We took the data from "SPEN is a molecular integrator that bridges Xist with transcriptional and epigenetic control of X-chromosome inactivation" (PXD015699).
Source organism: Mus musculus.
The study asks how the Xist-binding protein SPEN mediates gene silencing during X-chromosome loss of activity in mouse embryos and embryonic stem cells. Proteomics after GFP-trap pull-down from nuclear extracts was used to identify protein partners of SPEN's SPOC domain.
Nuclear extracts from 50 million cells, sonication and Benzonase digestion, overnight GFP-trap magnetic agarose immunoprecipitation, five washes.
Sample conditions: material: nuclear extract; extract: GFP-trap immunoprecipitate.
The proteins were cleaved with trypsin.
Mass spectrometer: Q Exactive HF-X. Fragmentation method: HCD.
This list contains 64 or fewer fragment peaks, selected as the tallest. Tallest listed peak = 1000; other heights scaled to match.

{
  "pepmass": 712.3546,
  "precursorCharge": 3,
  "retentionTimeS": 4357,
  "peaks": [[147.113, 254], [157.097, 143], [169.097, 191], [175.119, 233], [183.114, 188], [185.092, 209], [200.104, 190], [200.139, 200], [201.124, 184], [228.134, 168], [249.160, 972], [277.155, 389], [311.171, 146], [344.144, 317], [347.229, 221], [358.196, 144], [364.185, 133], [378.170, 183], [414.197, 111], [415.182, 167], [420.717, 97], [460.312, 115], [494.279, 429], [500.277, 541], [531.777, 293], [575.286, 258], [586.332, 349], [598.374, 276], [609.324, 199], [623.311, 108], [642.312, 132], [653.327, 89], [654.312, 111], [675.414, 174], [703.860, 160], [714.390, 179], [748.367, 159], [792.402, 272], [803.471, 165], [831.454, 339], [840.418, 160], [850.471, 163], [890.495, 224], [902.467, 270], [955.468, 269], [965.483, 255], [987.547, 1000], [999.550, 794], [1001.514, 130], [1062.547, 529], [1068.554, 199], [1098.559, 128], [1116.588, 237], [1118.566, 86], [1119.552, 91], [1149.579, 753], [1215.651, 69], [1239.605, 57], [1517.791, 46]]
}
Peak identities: 147.113 [y1] | 347.229 [y3] | 460.312 [y4] | 675.414 [y6] | 803.471 [y7] | 890.495 [y8] | 987.547 [y9] | 494.279 [y9(2+)] | 1116.588 [y10] | 1215.651 [y11] | 344.144 [b3] | 415.182 [b4] | 642.312 [b6] | 1001.514 [y18-18(2+)] | 414.197 [internal AQVD]
Suggested sequence: DDIAQVDYVEPSQNTISLK
Confidence in the match: very high
Alternatives: none in contention
Elemental formula: C92H147N23O35; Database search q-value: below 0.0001; Measured neutral mass: 2134.042 Da